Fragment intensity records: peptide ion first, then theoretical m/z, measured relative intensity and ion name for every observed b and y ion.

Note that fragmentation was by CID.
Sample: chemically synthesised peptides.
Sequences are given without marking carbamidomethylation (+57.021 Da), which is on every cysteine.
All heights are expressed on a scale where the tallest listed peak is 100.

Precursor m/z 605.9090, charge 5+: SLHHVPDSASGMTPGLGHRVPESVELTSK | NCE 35
{287.66, 1}(b5^2) {336.18, 2}(b6^2) {338.18, 2}(b3) {393.70, 13}(b7^2) {407.19, 1}(b12^3) {437.21, 10}(b8^2) {440.87, 3}(b13^3) {448.28, 3}(y4)
{461.25, 5}(y12^3) {472.73, 23}(b9^2) {475.24, 6}(b4) {480.26, 5}(y13^3) {492.23, 3}(b15^3) {495.26, 7}(y9^2) {516.25, 15}(b10^2) {517.95, 3}(y14^3)
{529.92, 3}(b16^3) {536.96, 5}(y15^3) {544.76, 12}(b11^2) {548.93, 3}(b17^3) {569.31, 100}(y16^3) {574.31, 29}(b5) {577.32, 8}(y5) {594.62, 8}(b18^3)
{610.28, 2}(b12^2) {622.85, 3}(y11^2) {646.68, 9}(y18^3) {660.80, 10}(b13^2) {665.68, 31}(y19^3) {676.39, 2}(y6) {679.67, 3}(b20^3) {691.38, 5}(y12^2)
{694.69, 68}(y20^3) {709.33, 2}(b14^2) {712.03, 3}(b21^3) {718.37, 19}(y21^3) {719.89, 29}(y13^2) {737.84, 14}(b15^2) {747.38, 25}(y22^3) {755.04, 2}(b22^3)
{763.42, 3}(y7) {776.43, 8}(y14^2) {784.05, 4}(b23^3) {785.73, 5}(y23^3) {786.39, 6}(b7) {794.38, 3}(b16^2) {804.94, 16}(y15^2) {817.07, 3}(b24^3)
{818.08, 11}(y24^3) {822.89, 2}(b17^2) {851.10, 2}(y25^3) {853.47, 58}(y16^2) {860.09, 2}(b25^3) {873.42, 2}(b8) {903.99, 8}(y17^2) {944.46, 3}(b9)
{969.47, 2}(b19^2) {989.51, 4}(y9) {998.02, 2}(y19^2) {1041.54, 3}(y20^2) {1088.58, 2}(y10)

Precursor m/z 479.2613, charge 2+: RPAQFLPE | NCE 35
{227.13, 2}(b4^2) {245.11, 78}(y2) {254.16, 2}(b2) {357.21, 1}(b6^2) {358.20, 4}(y3) {405.73, 10}(b7^2) {453.26, 1}(b4) {600.33, 3}(b5)
{713.41, 100}(b6)

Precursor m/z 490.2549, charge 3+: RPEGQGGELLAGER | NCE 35
{175.12, 2}(y1) {273.16, 4}(y5^2) {304.16, 4}(y2) {329.70, 6}(y6^2) {341.67, 3}(b7^2) {361.18, 59}(y3) {406.19, 8}(b8^2) {422.73, 1}(y8^2)
{432.22, 57}(y4) {451.24, 1}(y9^2) {462.73, 39}(b9^2) {519.27, 53}(b10^2) {545.30, 25}(y5) {554.79, 100}(b11^2) {568.28, 1}(b5) {583.30, 7}(b12^2)
{608.30, 2}(y12^2) {625.31, 1}(b6) {647.82, 5}(b13^2) {658.39, 5}(y6) {682.33, 1}(b7) {811.37, 6}(b8) {924.45, 5}(b9)

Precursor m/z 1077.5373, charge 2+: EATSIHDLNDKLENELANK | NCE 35
{332.19, 6}(y3) {445.28, 18}(y4) {502.25, 6}(b5) {574.32, 6}(y5) {639.31, 21}(b6) {688.36, 33}(y6) {733.86, 3}(b13^2) {754.34, 36}(b7)
{758.39, 6}(y13^2) {817.41, 39}(y7) {826.92, 76}(y14^2) {855.40, 6}(b15^2) {867.42, 27}(b8) {883.46, 15}(y15^2) {911.94, 30}(b16^2) {926.97, 27}(y16^2)
{930.49, 52}(y8) {947.46, 33}(b17^2) {977.50, 39}(y17^2) {981.46, 27}(b9) {1004.48, 70}(b18^2) {1013.02, 18}(y18^2) {1058.58, 100}(y9) {1096.49, 58}(b10)
{1173.61, 24}(y10) {1224.59, 18}(b11) {1287.65, 45}(y11) {1337.67, 12}(b12) {1400.74, 85}(y12) {1466.71, 33}(b13) {1515.76, 61}(y13) {1580.76, 12}(b14)
{1652.82, 48}(y14) {1709.80, 21}(b15) {1822.88, 21}(b16) {1893.92, 18}(b17)

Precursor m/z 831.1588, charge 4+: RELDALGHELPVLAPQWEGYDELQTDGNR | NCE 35
{346.18, 10}(y3) {444.24, 1}(b12^3) {446.74, 2}(b8^2) {461.21, 13}(y4) {511.26, 7}(b9^2) {514.26, 3}(b4) {562.26, 33}(y5) {567.80, 29}(b10^2)
{605.77, 2}(y10^2) {616.33, 3}(b11^2) {634.28, 4}(y11^2) {642.68, 12}(b17^3) {665.86, 23}(b12^2) {685.69, 6}(b18^3) {690.32, 22}(y6) {698.38, 5}(b6)
{704.70, 7}(b19^3) {722.40, 27}(b13^2) {755.40, 3}(b7) {757.92, 100}(b14^2) {759.06, 16}(b20^3) {791.84, 5}(y13^2) {797.40, 1}(b21^3) {803.40, 11}(y7)
{806.45, 2}(b15^2) {840.41, 6}(b22^3) {870.48, 46}(b16^2) {878.11, 14}(b23^3) {904.40, 20}(y15^2) {920.79, 25}(b24^3) {932.44, 8}(y8) {939.92, 2}(y16^2)
{954.47, 37}(b25^3) {963.52, 17}(b17^2) {992.82, 9}(b26^3) {1011.82, 9}(b27^3) {1012.83, 2}(y27^3) {1021.51, 2}(b9) {1028.04, 28}(b18^2) {1047.47, 13}(y9)
{1049.84, 10}(b28^3) {1056.55, 21}(b19^2) {1094.52, 2}(y19^2) {1134.59, 5}(b10) {1138.08, 4}(b20^2) {1195.59, 6}(b21^2) {1210.53, 3}(y10) {1260.11, 21}(b22^2)
{1267.55, 11}(y11) {1316.66, 7}(b23^2) {1380.69, 2}(b24^2) {1396.60, 3}(y12) {1462.20, 3}(y26^2) {1582.68, 1}(y13)

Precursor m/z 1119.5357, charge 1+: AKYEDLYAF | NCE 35
{363.20, 12}(b3) {492.25, 27}(b4) {607.27, 65}(b5) {720.36, 69}(b6) {883.42, 92}(b7) {920.40, 8}(y7) {954.46, 100}(b8)